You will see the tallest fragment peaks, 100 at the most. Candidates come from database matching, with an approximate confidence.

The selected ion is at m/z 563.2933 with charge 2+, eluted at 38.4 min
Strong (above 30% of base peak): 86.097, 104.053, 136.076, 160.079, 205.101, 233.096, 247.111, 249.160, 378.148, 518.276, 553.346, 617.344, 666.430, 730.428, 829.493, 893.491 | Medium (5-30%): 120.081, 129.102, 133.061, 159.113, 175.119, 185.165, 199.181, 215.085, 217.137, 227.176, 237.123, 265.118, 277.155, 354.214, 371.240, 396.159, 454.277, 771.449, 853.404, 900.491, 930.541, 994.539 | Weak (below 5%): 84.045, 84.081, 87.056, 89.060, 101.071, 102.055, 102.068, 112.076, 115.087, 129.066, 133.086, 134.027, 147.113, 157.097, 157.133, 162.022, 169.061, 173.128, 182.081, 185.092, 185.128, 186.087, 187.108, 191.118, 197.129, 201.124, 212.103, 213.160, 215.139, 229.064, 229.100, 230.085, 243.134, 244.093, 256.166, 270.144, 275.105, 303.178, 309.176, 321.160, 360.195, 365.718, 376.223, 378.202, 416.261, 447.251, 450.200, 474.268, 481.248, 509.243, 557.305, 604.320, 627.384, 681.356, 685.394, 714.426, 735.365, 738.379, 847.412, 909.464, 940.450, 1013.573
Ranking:
* MTYLVM[+15.9949]PVR 99%
Modified residues: oxidation on M6; Molecular formula: C50H84N12O13S2; Error: -0.2 ppm; Intensity explained: 75%; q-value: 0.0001; From protein: Beta sliding clamp (dnaN, P72856); Protein positions: 380-388; Protein's organism: Synechocystis sp.; Neutral mass: 1124.572 Da; Residues whose order the peaks leave open: P7-V8
Annotation: 86.097 Imm-L/I; 104.053 Imm-M; 136.076 Imm-Y; 175.119 y1+; 185.165 int. LV-CO; 197.129 int. PV; 205.101 a2+; 213.160 int. LV; 215.085 b2-H2O+; 233.096 b2+; 237.123 int. TY-CO; 247.111 int. VM[+15.9949]; 249.160 int. YL-CO; 265.118 int. TY; 277.155 int. YL; 309.176 y5++; 354.214 y3-NH3+; 360.195 int. LVM[+15.9949]; 365.718 y6++; 371.240 y3+; 376.223 int. YLV; 378.148 b3-H2O+; 378.202 int. TYL; 396.159 b3+; 447.251 y7++; 454.277 y4-CH4SO+; 481.248 a4+; 509.243 b4+; 518.276 y4+; 553.346 y5-CH4SO+; 617.344 y5+; 666.430 y6-CH4SO+; 730.428 y6+; 829.493 y7-CH4SO+; 893.491 y7+; 930.541 y8-CH4SO+; 994.539 y8+

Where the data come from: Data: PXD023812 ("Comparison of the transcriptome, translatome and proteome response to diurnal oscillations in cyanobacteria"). Species: Synechocystis sp. PCC 6803 substr. GT-I. Sample conditions: strain: PCC 6803 substrain GT-I; material: cells; medium: BG-11; setting: turbidostat photobioreactor, artificial day-night light regime, 7% CO2. Proteins were digested with trypsin. How were the spectra acquired? On Q Exactive HF, using HCD.